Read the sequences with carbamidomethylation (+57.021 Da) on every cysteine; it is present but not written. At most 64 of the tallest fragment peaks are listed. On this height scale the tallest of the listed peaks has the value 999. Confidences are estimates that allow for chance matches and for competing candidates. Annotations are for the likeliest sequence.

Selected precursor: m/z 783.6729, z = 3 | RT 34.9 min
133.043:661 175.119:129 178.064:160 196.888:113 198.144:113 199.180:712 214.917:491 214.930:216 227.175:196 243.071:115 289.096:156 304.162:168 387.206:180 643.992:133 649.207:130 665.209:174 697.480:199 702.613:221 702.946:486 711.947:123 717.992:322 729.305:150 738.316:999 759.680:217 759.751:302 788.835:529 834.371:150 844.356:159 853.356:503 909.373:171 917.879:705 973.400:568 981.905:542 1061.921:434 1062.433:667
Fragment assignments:
imm C(cam)	133.043
y(1)	175.119
a(2)	199.180
b(2)	227.175
internal CQ	289.096
y(2)	304.162
b(3)	387.206
y(12)-H2O²⁺	729.305
y(12)²⁺	738.316
y(13)²⁺	788.835
y(14)-H2O²⁺	844.356
y(14)²⁺	853.356
y(15)-NH3²⁺	909.373
y(15)²⁺	917.879
y(16)-NH3²⁺	973.400
y(16)²⁺	981.905
y(17)²⁺	1061.921
Rank 1: LLCQEETPEATEDERDEER
Reliability: probable
Lower-ranked matches: none
PTMs: only the fixed ones; Chemical formula: C93H149N27O42S; Error: -4.5 ppm; Intensity explained: 62%; Backbone bonds with an ion: 8 of 18; Observed mass: 2347.997 Da; Residues whose order the peaks leave open: P8-E17

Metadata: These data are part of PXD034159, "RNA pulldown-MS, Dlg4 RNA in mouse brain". Source organism: Mus musculus. Sample conditions: material: brain lysate; extract: RNA pulldown eluate (biotin elution). Digested with trypsin. The instrument in this experiment was Q Exactive HF.